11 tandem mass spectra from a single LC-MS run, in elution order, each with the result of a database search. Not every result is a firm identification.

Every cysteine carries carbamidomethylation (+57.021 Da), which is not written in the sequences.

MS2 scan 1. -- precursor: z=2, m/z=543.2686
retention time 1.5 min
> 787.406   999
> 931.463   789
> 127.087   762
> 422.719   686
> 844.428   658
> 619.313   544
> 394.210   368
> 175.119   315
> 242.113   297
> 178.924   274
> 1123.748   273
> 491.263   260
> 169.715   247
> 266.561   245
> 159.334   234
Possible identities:
1. GPSETEGRPR, probability 0.40
Fragment annotation: [(127.087, "a2"), (175.119, "y1"), (242.113, "b3"), (422.719, "y7 2+"), (844.428, "y7"), (931.463, "y8")]

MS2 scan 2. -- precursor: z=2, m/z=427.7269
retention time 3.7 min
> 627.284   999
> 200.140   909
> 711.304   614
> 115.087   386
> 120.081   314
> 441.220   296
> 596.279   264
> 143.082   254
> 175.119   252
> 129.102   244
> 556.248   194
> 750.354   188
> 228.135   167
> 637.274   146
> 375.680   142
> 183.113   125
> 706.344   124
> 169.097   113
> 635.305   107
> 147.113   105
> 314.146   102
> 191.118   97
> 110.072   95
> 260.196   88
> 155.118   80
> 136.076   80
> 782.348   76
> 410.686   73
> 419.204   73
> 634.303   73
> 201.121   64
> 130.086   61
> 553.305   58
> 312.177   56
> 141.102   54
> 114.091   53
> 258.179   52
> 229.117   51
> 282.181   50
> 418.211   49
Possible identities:
1. KVADYMK, probability 0.65
Fragment annotation: [(129.102, "y1-H2O"), (130.086, "y1-NH3"), (136.076, "Y immonium"), (147.113, "y1"), (282.181, "b3-NH3"), (314.146, "y5 2+"), (441.220, "y3"), (556.248, "y4"), (627.284, "y5")]

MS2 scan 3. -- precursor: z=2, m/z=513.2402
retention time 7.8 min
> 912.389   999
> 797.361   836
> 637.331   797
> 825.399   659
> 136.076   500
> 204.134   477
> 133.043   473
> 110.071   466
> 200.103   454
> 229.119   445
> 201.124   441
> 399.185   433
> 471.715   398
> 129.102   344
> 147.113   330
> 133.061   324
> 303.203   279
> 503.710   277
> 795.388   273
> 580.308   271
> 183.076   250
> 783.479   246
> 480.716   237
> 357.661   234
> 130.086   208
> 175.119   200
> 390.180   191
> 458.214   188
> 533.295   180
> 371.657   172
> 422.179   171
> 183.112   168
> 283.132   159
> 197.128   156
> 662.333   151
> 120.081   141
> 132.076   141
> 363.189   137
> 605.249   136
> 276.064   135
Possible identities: unassigned

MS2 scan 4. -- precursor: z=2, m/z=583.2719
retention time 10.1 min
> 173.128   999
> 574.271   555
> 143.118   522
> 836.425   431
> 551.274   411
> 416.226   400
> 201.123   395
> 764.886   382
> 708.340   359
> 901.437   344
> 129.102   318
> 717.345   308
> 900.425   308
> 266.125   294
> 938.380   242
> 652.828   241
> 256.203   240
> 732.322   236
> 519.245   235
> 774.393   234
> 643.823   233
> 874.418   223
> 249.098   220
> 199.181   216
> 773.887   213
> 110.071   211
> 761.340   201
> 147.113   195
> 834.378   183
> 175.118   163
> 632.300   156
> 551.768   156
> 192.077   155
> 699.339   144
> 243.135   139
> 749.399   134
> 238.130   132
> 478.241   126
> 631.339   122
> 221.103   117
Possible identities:
1. QYIETDPSGR, probability 0.90
Fragment annotation: [(175.118, "y1"), (266.125, "y5 2+"), (416.226, "y4"), (519.245, "y9 2+"), (574.271, "prec-H2O 2+"), (632.300, "y6"), (732.322, "b6-H2O"), (761.340, "y7"), (874.418, "y8")]

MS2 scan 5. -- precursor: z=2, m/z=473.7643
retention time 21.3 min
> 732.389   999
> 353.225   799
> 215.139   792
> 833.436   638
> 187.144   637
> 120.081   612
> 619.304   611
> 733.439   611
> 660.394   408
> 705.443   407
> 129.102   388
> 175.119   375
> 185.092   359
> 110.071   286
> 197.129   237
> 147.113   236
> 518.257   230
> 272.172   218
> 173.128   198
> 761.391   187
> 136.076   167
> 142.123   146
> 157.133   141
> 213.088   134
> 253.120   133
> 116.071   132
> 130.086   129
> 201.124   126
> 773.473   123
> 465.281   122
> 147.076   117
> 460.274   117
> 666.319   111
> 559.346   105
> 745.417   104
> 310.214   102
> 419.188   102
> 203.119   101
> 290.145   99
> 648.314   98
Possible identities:
1. ITLTVEDR, probability 0.99
Fragment annotation: [(173.128, "internal TV-CO"), (175.119, "y1"), (187.144, "a2"), (197.129, "b2-H2O"), (201.124, "internal TV"), (215.139, "b2"), (290.145, "y2"), (310.214, "b3-H2O"), (419.188, "y3"), (518.257, "y4"), (619.304, "y5"), (732.389, "y6"), (833.436, "y7")]

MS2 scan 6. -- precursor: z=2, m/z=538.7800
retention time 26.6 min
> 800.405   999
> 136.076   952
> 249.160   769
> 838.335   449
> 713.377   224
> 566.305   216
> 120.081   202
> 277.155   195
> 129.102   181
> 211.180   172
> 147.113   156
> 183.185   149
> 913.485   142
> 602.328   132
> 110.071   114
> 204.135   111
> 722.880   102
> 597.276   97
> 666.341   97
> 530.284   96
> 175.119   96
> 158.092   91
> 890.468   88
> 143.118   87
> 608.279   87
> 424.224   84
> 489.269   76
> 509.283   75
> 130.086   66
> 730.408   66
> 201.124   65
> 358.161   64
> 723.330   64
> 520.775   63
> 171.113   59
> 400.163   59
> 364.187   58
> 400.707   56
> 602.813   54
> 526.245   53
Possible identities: no confident match

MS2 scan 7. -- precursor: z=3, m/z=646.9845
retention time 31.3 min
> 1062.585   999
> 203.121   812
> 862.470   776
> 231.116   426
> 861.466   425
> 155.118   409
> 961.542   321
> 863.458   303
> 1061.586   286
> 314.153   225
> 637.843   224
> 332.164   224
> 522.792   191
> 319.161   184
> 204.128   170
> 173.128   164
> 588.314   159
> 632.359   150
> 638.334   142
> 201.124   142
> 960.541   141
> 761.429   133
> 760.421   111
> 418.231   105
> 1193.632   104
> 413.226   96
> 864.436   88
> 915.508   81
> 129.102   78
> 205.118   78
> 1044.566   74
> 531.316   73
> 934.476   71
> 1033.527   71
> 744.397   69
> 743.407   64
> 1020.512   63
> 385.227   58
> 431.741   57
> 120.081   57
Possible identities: unknown
Some peaks fit a peptide that may have been co-isolated: VMTVTQTLVDGK (2+, m/z 646.35): b2 231.116, y3 319.161, b3 332.164, y4 418.231, y5 531.316, y6 632.359, y7 760.421, y8 861.466, y9 960.541, y10 1061.586

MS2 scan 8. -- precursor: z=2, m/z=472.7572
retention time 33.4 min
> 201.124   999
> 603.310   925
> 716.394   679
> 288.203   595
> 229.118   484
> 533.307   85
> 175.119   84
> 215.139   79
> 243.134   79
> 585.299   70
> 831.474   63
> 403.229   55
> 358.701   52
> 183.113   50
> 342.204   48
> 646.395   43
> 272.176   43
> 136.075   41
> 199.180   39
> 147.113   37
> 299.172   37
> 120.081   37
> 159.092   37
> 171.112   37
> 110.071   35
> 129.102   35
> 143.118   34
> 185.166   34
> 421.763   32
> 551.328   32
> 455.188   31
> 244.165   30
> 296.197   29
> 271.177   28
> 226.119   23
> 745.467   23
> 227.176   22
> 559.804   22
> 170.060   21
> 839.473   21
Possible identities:
1. DLIEADLR, probability 0.80
Fragment annotation: [(175.119, "y1"), (199.180, "internal LI-CO"), (201.124, "a2"), (215.139, "internal IE-CO"), (227.176, "internal LI"), (229.118, "b2"), (243.134, "internal IE"), (271.177, "y2-NH3"), (288.203, "y2"), (342.204, "b3"), (358.701, "y6 2+"), (403.229, "y3"), (585.299, "y5-H2O"), (603.310, "y5"), (716.394, "y6")]

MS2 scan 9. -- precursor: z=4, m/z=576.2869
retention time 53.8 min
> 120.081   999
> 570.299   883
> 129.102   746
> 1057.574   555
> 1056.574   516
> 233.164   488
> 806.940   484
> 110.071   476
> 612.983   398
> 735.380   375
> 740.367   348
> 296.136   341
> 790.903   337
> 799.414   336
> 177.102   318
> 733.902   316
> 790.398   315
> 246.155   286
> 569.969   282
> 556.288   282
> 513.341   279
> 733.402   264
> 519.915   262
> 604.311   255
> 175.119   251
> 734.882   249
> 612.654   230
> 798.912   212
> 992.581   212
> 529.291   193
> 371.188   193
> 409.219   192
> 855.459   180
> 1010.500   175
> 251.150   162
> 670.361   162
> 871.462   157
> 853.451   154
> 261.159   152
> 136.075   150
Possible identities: no peptide assigned

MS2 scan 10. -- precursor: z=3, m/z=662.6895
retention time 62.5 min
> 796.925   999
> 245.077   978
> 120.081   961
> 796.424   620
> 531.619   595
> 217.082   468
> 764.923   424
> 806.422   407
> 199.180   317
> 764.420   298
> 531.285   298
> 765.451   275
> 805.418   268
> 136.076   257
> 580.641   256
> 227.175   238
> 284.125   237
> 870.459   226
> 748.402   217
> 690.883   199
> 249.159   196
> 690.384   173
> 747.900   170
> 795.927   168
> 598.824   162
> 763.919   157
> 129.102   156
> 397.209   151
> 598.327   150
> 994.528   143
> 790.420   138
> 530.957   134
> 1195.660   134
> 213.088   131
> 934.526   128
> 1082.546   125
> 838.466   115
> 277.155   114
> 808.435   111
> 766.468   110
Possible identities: no reliable match

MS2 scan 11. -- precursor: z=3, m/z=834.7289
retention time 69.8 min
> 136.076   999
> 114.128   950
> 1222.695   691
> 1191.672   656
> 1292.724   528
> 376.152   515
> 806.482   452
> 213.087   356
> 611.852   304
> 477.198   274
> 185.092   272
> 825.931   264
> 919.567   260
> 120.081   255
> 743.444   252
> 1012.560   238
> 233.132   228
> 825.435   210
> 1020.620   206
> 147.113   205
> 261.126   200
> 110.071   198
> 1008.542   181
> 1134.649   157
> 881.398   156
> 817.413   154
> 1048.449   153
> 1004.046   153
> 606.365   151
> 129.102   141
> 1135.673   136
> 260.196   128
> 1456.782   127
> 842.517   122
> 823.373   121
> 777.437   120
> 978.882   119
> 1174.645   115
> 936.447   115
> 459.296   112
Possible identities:
1. FSNHASFQEILYELNDYAGQR, probability 0.60
Fragment annotation: [(110.071, "H immonium"), (120.081, "F immonium"), (136.076, "Y immonium"), (823.373, "y7"), (936.447, "y8"), (1048.449, "b9")]
Likely interfering peptide: DPYTGNTISLFQALK (2+, m/z 834.44): y1 147.113, b2 213.087, y2 260.196, b3 376.152, y4 459.296, b4 477.198, y5 606.365, y7 806.482, y8 919.567, y10 1134.649, y11 1191.672, y12 1292.724

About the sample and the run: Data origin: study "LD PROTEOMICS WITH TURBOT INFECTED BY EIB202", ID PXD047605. Sample organism: Scophthalmus maximus. Sample conditions: material: liver lipid droplets; time: 48 hours post-injection; treatment: PBS injection (control). Proteins were subjected to digestion with trypsin. Instrument: Q Exactive HF; fragmentation: HCD.